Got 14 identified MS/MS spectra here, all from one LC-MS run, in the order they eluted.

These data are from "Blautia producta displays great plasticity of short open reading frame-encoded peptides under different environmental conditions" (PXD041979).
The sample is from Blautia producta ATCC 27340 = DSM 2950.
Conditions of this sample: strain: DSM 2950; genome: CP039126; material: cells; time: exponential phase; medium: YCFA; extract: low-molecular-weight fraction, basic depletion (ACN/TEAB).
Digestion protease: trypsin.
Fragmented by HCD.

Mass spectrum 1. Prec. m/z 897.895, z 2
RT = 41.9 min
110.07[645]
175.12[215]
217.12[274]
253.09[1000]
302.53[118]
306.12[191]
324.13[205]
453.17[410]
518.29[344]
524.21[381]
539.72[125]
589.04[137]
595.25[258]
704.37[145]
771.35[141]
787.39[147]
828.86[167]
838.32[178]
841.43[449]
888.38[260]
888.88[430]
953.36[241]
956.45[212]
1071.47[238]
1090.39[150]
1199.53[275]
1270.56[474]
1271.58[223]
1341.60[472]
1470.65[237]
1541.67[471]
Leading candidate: HDAEAAQDDHWTLER selected as M+1
Confidence: 0.99
Modified residues: none; Bonds covered: 12 of 14; Order not fixed by the main ion series: T12-E14
Peak assignments:
Imm-H 110.07
y1 175.12
b2 253.09
b3-H2O 306.12
b3 324.13
b4 453.17
y4 518.29
b5 524.21
b6 595.25
y5 704.37
y13++ 771.35
y14++ 828.86
b8 838.32
y6 841.43
precursor-H2O++ 888.38
precursor-NH3++ 888.88
b9 953.36
y7 956.45
y8 1071.47
y9 1199.53
y10 1270.56
y11 1341.60
y12 1470.65
y13 1541.67

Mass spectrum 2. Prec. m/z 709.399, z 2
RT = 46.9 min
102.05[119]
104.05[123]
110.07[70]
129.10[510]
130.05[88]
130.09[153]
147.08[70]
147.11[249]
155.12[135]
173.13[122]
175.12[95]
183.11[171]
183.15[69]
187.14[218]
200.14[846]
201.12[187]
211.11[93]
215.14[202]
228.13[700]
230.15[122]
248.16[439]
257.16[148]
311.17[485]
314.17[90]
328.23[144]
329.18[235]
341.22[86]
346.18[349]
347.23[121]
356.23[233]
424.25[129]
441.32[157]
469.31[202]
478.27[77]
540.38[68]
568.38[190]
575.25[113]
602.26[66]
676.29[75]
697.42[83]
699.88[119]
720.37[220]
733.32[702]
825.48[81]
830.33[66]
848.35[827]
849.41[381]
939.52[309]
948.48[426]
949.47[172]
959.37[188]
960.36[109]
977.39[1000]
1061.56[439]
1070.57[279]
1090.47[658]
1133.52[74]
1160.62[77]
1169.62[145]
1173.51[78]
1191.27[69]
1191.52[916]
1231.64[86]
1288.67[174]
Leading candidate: KGAVLVEGANMVTK selected as M+1
Confidence: 0.99
Modified residues: none; Bonds covered: 11 of 13; Order not fixed by the main ion series: G2-A3, G8-A9
Peak assignments:
Imm-E 102.05
Imm-M 104.05
y1-H2O 129.10
y1-NH3 130.09
y1 147.11
GAV internal 228.13
y2-H2O 230.15
y2 248.16
b3 257.16
a4 328.23
GAVL internal 341.22
y3 347.23
b4 356.23
a5 441.32
b5 469.31
y4 478.27
a6 540.38
b6 568.38
b7 697.42
precursor-H2O++ 699.88
y7 720.37
b9 825.48
y8 849.41
b10 939.52
y9 948.48
y10 1061.56
b11 1070.57
y11 1160.62
b12 1169.62
y13 1288.67

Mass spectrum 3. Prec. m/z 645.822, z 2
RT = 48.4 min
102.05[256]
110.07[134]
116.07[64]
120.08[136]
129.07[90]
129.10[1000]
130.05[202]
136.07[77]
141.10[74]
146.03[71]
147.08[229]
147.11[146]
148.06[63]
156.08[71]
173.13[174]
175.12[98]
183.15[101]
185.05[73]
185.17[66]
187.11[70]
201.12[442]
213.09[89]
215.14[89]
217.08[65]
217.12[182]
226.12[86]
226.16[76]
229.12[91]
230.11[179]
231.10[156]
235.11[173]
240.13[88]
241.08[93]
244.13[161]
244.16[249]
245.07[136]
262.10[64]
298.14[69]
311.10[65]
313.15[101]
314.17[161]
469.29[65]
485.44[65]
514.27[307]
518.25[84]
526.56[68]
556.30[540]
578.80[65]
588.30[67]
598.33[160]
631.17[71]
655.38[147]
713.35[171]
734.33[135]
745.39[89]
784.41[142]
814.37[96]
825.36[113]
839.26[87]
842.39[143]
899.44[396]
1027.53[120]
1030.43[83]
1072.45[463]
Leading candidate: DFKDEVPGASPK selected as M+1
Confidence: 0.99
Modified residues: none; Bonds covered: 7 of 11; Order not fixed by the main ion series: D1-F2, P7-S10
Peak assignments:
Imm-E 102.05
Imm-F 120.08
y1-H2O 129.10
y1 147.11
PGA internal 226.12
y2-H2O 226.16
a2 235.11
y2 244.16
PGAS internal 313.15
y3-NH3 314.17
y10++ 514.27
y6 556.30
y11-H2O++ 578.80
y7 655.38
b6 734.33
y8 784.41
y9 899.44
y10 1027.53

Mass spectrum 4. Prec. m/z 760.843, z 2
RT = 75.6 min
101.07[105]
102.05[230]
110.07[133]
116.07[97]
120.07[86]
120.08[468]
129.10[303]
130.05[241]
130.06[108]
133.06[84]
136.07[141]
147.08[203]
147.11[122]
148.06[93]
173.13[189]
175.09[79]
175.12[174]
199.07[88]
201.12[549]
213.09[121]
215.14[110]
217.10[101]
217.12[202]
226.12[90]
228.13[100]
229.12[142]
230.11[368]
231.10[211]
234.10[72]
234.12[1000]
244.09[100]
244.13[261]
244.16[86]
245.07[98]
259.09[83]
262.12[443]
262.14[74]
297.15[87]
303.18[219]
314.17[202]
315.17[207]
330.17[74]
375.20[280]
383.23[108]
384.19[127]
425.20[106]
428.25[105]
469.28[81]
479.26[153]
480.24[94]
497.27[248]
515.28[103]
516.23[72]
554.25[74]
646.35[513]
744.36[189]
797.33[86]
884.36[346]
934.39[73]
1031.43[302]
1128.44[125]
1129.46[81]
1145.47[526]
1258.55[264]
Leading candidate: NFINFSNEEYDK selected as M+1
Confidence: 0.99
Modified residues: none; Bonds covered: 9 of 11; Order not fixed by the main ion series: N1-F2, N7-E8
Peak assignments:
Imm-E 102.05
Imm-F 120.08
y1-H2O 129.10
Imm-Y 136.07
y1 147.11
a2 234.12
y2-H2O 244.13
b2 262.12
y2 262.14
b3 375.20
y3 425.20
y4 554.25
y6 797.33
y7 884.36
y8 1031.43
y9-NH3 1128.44
y9 1145.47
b10 1258.55

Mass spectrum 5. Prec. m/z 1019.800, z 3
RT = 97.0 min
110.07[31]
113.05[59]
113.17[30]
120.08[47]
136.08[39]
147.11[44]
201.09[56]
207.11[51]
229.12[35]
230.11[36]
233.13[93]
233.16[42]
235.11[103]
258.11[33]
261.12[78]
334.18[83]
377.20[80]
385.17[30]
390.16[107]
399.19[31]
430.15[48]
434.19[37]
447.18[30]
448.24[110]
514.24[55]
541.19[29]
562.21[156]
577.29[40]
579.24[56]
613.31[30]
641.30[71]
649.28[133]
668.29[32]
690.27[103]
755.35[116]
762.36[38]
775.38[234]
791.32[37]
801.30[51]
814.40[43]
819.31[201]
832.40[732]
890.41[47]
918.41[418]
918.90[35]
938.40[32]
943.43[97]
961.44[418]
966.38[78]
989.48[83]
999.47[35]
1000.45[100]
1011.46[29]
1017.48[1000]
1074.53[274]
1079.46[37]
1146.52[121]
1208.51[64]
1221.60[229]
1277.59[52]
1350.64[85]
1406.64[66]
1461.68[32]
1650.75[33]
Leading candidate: DFIQHNYVPYEGDQEFLEGPTEATEK selected as M+1
Confidence: 0.98
Modified residues: none; Bonds covered: 15 of 25; Order not fixed by the main ion series: D1-H5, P9-Y10, G12-Q14, P20-E22, T24-E25
Peak assignments:
Imm-H 110.07
Imm-F 120.08
Imm-Y 136.08
y1 147.11
EA internal 201.09
QE-CO internal 230.11
PY-CO internal 233.13
a2 235.11
QE internal 258.11
PY internal 261.12
y3 377.20
EGPT internal 385.17
PYE internal 390.16
PTEA internal 399.19
EGDQ internal 430.15
PYEG internal 447.18
y4 448.24
HNYV internal 514.24
PYEGD internal 562.21
a5 613.31
b5 641.30
PYEGDQ internal 690.27
b6 755.35
y7 775.38
y8-H2O 814.40
y8 832.40
a7 890.41
b7 918.41
y9-H2O 943.43
y9 961.44
a8 989.48
b8-H2O 999.47
b8-NH3 1000.45
b8 1017.48
y10 1074.53
y11 1221.60
b10 1277.59
y12 1350.64
b11 1406.64
y13-NH3 1461.68
y15 1650.75

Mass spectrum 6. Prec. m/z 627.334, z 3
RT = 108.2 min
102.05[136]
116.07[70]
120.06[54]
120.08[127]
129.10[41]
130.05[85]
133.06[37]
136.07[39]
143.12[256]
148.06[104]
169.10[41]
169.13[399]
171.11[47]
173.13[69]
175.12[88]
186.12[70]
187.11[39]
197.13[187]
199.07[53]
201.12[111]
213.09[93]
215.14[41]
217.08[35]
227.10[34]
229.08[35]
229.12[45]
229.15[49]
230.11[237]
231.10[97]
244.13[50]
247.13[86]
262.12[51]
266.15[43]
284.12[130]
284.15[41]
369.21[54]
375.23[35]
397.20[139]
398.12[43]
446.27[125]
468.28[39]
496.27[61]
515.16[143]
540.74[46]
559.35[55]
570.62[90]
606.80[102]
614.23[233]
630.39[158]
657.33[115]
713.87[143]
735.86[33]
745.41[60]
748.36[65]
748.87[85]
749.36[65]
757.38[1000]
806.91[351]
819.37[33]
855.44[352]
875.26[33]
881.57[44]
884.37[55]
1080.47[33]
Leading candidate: GLPVSLTPSNFDALATVR and a sodium ion in place of a proton (+21.982 Da), position not fixed by the fragments
Confidence: 0.90
Peak assignments:
Imm-F 120.08
a2 143.12
VS-H2O internal 169.10
PV-CO internal 169.13
b2 171.11
SL-CO internal 173.13
y1 175.12
VS internal 187.11
PV internal 197.13
SL internal 201.12
LT internal 215.14
NF internal 262.12
y3 375.23
y4 446.27
y5 559.35
y16+++ 570.62
y11++ 606.80
y6 630.39
y12++ 657.33
y13++ 713.87
y14-H2O++ 748.36
y14-NH3++ 748.87
y14++ 757.38
y15++ 806.91
y16++ 855.44

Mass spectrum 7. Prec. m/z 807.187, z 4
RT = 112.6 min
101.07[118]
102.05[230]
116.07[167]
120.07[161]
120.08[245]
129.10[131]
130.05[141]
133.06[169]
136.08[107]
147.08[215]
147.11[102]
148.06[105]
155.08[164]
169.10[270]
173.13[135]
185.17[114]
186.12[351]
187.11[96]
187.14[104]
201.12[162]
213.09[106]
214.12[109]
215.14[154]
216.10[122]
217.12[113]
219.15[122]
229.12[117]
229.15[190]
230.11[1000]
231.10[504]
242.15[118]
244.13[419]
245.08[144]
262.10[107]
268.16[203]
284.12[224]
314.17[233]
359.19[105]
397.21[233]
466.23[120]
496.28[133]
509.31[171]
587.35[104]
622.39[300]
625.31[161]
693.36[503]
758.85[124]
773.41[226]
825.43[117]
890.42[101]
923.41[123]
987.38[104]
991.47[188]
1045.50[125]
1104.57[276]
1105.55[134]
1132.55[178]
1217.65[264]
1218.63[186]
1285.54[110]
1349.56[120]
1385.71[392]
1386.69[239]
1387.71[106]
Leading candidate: TIDKFQEELLPAVIQIPGVSGNTGEGVQGVK selected as M+2
Confidence: 0.90
Modified residues: none; Bonds covered: 10 of 30; Order not fixed by the main ion series: T1-I2, D3-E8, P11-A12, V13-V19, G21-T23, G24-E25, G26-V30
Peak assignments:
Imm-Q 101.07
Imm-E 102.05
Imm-F 120.08
y1-H2O 129.10
y1 147.11
a2 187.14
b2 215.14
y2-NH3 229.15
GVS internal 244.13
PAV internal 268.16
PAVIQ internal 509.31
y6 587.35
PAVIQI internal 622.39
b12++ 693.36
y8 773.41
b8 991.47
y11 1045.50
b9 1104.57
y12 1132.55
b10 1217.65
b12 1385.71

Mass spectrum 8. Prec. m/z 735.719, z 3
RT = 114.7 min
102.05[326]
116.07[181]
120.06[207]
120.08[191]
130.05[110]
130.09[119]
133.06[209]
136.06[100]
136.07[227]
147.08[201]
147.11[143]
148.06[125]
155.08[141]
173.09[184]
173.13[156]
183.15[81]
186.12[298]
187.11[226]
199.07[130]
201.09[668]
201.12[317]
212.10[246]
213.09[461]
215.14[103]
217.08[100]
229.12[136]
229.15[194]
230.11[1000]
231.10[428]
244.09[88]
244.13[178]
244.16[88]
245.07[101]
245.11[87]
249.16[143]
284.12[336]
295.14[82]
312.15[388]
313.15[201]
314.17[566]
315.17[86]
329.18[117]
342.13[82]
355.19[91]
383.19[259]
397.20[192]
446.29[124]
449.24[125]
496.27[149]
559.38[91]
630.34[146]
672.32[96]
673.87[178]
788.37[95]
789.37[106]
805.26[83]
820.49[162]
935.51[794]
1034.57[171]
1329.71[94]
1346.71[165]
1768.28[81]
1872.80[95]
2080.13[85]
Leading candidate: AELYPDVAPNTVN(deam)NFISLVK
Confidence: 0.98
Modified residues: deamidation on N13; Bonds covered: 10 of 19; Order not fixed by the main ion series: A1-E2, Y4-V7, P9-T11, N14-F15, S17-V19
Peak assignments:
Imm-E 102.05
Imm-F 120.08
y1-NH3 130.09
Imm-Y 136.07
y1 147.11
a2 173.09
b2 201.09
y4-NH3++ 215.14
y2-NH3 229.15
PNT-H2O internal 295.14
PDV internal 312.15
PNT internal 313.15
b3 314.17
PDVA internal 383.19
y4 446.29
y5 559.38
y12++ 673.87
b7 788.37
y7 820.49
y8 935.51
y9 1034.57

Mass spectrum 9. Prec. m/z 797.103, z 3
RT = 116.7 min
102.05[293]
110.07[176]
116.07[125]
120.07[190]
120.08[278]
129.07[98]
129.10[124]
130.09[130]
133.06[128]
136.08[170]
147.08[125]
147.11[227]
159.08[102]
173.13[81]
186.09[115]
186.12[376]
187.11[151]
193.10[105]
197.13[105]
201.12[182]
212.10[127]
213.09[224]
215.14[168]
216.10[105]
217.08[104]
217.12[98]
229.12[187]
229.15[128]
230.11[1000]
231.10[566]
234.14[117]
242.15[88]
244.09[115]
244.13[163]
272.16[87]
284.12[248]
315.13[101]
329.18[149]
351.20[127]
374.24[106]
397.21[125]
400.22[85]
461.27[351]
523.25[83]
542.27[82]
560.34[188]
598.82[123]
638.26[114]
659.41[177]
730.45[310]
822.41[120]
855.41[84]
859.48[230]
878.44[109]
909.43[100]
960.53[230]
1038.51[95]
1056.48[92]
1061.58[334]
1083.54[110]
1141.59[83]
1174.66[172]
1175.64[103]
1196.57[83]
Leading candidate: SALQNATSVAGTLLTTEAVVSNIK selected as M+1
Confidence: 0.95
Modified residues: none; Bonds covered: 13 of 23; Order not fixed by the main ion series: S1-A2, N5-L13, N22-I23
Peak assignments:
Imm-E 102.05
y1-H2O 129.10
y1-NH3 130.09
y1 147.11
b2 159.08
AGT-H2O internal 212.10
AGT internal 230.11
b3 272.16
VAGT internal 329.18
y3 374.24
b4 400.22
y4 461.27
y5 560.34
y6 659.41
y7 730.45
b9-NH3 855.41
y8 859.48
y9 960.53
y10 1061.58
b12-H2O 1083.54
y11 1174.66

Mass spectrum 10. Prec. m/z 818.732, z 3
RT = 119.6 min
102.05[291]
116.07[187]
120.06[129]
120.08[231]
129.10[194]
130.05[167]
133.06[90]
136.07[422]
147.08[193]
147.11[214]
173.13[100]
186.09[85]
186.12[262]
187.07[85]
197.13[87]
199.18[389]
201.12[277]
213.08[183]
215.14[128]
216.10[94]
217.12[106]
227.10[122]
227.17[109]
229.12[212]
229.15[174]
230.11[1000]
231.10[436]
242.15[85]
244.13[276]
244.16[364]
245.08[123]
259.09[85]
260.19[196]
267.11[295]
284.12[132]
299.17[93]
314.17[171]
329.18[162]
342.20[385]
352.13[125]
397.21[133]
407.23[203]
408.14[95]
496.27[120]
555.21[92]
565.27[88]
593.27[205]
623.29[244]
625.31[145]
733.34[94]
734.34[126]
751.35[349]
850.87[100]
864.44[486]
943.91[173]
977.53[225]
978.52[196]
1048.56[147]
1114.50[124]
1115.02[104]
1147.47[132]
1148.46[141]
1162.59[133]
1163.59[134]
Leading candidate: MYGAGIFYEDAANALIQSEYPK selected as M+3
Confidence: 0.90
Modified residues: none; Bonds covered: 12 of 21; Order not fixed by the main ion series: M1-G3, A4-I6, F7-D10, S18-E19
Peak assignments:
Imm-E 102.05
Imm-F 120.08
y1-H2O 129.10
Imm-Y 136.07
y1 147.11
GAG internal 186.09
AGI internal 242.15
y2 244.16
a2 267.11
NAL internal 299.17
IQS internal 329.18
b3 352.13
y3 407.23
YED internal 408.14
FYED internal 555.21
a6 565.27
b6 593.27
y5 623.29
y6-H2O 733.34
y6-NH3 734.34
y6 751.35
y7 864.44
y8 977.53
y9 1048.56
b10 1147.47
y10 1162.59
y10 iso1 1163.59

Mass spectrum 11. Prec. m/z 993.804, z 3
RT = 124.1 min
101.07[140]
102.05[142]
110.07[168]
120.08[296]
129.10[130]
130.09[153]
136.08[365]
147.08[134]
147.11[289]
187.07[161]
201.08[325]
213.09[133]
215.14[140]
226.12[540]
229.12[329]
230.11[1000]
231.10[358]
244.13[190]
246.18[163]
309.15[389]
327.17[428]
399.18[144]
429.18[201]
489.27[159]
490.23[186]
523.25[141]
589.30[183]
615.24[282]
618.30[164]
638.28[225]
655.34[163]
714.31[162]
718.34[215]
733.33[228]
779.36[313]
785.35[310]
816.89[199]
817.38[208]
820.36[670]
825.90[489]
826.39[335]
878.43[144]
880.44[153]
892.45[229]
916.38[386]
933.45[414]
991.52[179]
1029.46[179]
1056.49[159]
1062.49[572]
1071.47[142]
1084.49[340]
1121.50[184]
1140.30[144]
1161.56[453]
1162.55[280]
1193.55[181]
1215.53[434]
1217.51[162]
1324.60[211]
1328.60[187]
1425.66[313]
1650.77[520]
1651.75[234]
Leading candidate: EGIPMAEADVAMIPQTYVELSDEQDVK selected as M+1
Confidence: 0.99
Modified residues: none; Bonds covered: 15 of 26; Order not fixed by the main ion series: E1-G2, I3-A11, Q15-T16, Q24-D25
Peak assignments:
Imm-Q 101.07
a1 102.05
y1-H2O 129.10
y1-NH3 130.09
Imm-Y 136.08
y1 147.11
b2 187.07
y2 246.18
PQT-H2O internal 309.15
PQT internal 327.17
PMAE internal 429.18
y4 489.27
PQTY internal 490.23
PQTYV internal 589.30
PMAEAD internal 615.24
y5 618.30
PQTYVE internal 718.34
y6 733.33
y14-H2O++ 816.89
y14-NH3++ 817.38
y7 820.36
y14++ 825.90
y8 933.45
a11 1056.49
y9 1062.49
b11 1084.49
y10 1161.56
b12 1215.53
y11 1324.60
b13 1328.60
b14 1425.66
y14 1650.77

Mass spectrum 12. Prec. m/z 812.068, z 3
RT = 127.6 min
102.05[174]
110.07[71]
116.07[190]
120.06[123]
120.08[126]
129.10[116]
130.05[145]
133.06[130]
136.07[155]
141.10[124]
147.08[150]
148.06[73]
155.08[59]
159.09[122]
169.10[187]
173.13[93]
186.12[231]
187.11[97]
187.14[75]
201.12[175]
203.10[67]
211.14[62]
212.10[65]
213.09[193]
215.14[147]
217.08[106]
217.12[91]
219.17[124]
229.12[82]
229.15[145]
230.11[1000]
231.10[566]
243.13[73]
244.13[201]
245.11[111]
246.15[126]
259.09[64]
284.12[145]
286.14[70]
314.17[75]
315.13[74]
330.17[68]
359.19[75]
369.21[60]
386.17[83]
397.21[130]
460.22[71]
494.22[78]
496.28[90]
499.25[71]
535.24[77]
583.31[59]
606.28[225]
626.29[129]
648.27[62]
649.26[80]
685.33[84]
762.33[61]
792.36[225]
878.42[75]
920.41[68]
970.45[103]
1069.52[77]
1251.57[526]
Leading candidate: NAEALWGIDVIPAYQWASSDAR selected as M+1
Confidence: 0.99
Modified residues: none; Bonds covered: 12 of 21; Order not fixed by the main ion series: N1-E3, G7-D9, P12-Y14, S18-D20, A21-R22
Peak assignments:
Imm-E 102.05
Imm-Y 136.07
Imm-W 159.09
y2 246.15
GID internal 286.14
EAL internal 314.17
b3 315.13
b4 386.17
PAYQ internal 460.22
b5 499.25
y5 535.24
y6 606.28
y11++ 626.29
b6 685.33
y7 792.36
y8 920.41
b9 970.45
b10 1069.52
y11 1251.57

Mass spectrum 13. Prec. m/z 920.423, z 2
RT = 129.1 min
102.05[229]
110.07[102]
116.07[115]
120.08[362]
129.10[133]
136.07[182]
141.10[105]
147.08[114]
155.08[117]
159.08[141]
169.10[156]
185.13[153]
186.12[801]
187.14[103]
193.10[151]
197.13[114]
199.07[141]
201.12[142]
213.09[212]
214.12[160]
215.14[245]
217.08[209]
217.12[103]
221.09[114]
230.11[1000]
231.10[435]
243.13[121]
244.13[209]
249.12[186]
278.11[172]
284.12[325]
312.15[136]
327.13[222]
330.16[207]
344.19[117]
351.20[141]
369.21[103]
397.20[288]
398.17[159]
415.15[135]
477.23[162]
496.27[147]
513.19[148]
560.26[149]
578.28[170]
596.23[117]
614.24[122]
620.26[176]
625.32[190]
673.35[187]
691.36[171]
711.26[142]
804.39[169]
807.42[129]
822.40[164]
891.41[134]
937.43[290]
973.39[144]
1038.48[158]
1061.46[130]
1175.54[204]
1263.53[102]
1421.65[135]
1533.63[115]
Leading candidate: FTLDTIMDPDNASEIAS
Confidence: 0.99
Modified residues: none; Bonds covered: 6 of 16; Order not fixed by the main ion series: F1-T2, L3-D4, P9-S17
Peak assignments:
Imm-E 102.05
Imm-F 120.08
y2-H2O 159.08
b2 249.12
TLD-H2O internal 312.15
PDN internal 327.13
TLD internal 330.16
PDNA internal 398.17
b4 477.23
b5-H2O 560.26
b5 578.28
PDNASE internal 614.24
b6-H2O 673.35
b6 691.36
b7-H2O 804.39
b7 822.40
b8 937.43
b14-NH3 1533.63

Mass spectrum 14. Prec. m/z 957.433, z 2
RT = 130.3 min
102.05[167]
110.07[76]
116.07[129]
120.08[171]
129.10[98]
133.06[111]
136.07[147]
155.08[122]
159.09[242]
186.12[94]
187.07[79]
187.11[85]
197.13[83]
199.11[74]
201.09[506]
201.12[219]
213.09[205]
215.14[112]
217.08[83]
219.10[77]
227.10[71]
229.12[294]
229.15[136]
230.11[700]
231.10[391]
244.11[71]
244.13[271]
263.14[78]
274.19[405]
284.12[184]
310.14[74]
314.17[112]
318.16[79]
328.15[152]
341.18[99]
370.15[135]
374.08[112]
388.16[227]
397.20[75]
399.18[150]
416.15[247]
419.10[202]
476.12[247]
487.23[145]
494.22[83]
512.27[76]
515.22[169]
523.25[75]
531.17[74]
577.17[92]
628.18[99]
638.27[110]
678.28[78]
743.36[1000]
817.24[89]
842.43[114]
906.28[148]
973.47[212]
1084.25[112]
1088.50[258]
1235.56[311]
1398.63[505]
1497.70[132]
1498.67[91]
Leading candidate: N(deam)GGWVYFDMVPGEADVR selected as M+1
Confidence: 0.90
Modified residues: deamidation on N1; Bonds covered: 8 of 16; Order not fixed by the main ion series: N1-W4, P11-D15, V16-R17
Peak assignments:
Imm-E 102.05
Imm-F 120.08
Imm-Y 136.07
Imm-W 159.09
y2 274.19
PGE internal 284.12
a4 388.16
b4 416.15
a5 487.23
b5 515.22
b6 678.28
y7 743.36
y8 842.43
y9 973.47
y10 1088.50
y11 1235.56
y12 1398.63
y13 1497.70